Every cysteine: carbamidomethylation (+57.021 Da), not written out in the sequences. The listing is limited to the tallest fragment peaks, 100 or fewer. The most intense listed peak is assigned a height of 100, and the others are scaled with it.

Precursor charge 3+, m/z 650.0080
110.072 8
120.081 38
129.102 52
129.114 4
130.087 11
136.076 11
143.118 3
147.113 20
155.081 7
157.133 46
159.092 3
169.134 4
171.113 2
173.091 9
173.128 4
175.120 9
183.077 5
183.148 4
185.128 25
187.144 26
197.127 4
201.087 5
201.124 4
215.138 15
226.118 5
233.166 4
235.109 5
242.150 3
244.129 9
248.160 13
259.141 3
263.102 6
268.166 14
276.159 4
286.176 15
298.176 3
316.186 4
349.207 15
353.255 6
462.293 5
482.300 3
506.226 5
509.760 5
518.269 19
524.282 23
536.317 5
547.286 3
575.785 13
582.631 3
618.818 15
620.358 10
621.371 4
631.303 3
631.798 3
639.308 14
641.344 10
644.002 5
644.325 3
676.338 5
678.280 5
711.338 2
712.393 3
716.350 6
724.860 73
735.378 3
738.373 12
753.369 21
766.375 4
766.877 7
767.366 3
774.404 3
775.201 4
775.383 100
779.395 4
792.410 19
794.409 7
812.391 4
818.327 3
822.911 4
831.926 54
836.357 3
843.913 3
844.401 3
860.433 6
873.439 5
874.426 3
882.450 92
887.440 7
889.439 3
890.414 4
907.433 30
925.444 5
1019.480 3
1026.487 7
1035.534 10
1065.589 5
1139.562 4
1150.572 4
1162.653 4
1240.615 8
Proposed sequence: ALTITPDRENVVDFTTR (99%)
Modified residues: none | Chemical formula: C84H138N24O29 | Calculated monoisotopic mass: 1947.0062 Da | Precursor error: -2.0 ppm | Bond coverage: 10 of 16 | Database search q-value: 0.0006 | Measured neutral mass: 1947.002 Da | Residues whose order the peaks leave open: A1-L2, R8-V11, F14-T16
Matched peaks: 120.08 is imm F, 129.11 is imm R, 157.13 is a2, 175.12 is y1, 185.13 is b2, 187.14 is int LT-CO, 197.13 is int LT-H2O, 215.14 is int LT, 235.11 is int DF-CO, 259.14 is y2-NH3, 263.10 is int DF, 268.17 is b3-H2O, 286.18 is b3, 298.18 is int TIT-H2O, 316.19 is int TIT, 482.30 is b5-H2O, 524.28 is y4, 547.29 is b10-H2O 2+, 618.82 is y10 2+, 639.31 is y5, 644.00 is precursor-H2O 3+, 676.34 is y11 2+, 711.34 is int PDRENV, 712.39 is b7, 716.35 is y12-NH3 2+, 724.86 is y12 2+, 738.37 is y6, 766.38 is y13-H2O 2+, 766.88 is y13-NH3 2+, 775.38 is y13 2+, 831.93 is y14 2+, 873.44 is y15-H2O 2+, 882.45 is y15 2+

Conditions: The study covers Homo sapiens and Mus musculus. Cleavage enzyme: trypsin. The data were collected using HCD fragmentation.